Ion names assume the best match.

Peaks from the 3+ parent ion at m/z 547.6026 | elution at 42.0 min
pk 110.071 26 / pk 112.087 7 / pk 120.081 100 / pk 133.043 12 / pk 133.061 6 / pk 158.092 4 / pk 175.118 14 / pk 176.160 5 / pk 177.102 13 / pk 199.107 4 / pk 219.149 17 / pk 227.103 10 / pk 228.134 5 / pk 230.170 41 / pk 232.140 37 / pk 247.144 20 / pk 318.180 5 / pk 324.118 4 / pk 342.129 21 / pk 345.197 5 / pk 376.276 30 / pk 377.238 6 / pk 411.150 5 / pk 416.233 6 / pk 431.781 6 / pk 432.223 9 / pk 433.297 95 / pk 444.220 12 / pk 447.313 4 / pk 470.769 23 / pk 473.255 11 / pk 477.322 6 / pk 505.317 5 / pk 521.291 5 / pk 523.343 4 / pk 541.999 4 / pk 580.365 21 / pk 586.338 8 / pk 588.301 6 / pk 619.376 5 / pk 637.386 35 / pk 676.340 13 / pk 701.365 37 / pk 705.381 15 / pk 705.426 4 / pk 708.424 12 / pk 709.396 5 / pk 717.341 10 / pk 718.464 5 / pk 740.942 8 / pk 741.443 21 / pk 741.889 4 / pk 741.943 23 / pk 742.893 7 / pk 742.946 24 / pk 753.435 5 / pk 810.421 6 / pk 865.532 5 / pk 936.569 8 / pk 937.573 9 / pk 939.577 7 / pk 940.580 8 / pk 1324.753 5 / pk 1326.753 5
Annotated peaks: 120.081 [imm F] | 133.043 [imm C(cam)] | 219.149 [a2] | 230.170 [intact tag] | 247.144 [b2] | 318.180 [b3] | 324.118 [internal PED-H2O] | 342.129 [internal PED] | 376.276 [y1] | 432.223 [b4] | 433.297 [y2] | 580.365 [y3] | 619.376 [y4-H2O] | 637.386 [y4] | 708.424 [y5]
What it could be:
1. VFANPEDC[+57.0215]AGFGK[+229.1629]	99%
PTMs: carbamidomethylation on C8 and a TMT 6/10/11-plex tag on K13
Formula: C70[13C]4H110N17[15N]O22S
Calculated mass: 1639.7867 Da
Share of listed intensity explained: 47%
Taxon: Mus musculus
Measured neutral mass: 1639.786 Da

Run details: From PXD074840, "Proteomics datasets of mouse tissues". The sample originates from Mus musculus. Recorded for this sample: strain: C57BL/6N; sex: male and female mixed in TMT set. Peptides were generated by digestion with trypsin. How were the spectra acquired? On Orbitrap Exploris 240, using HCD.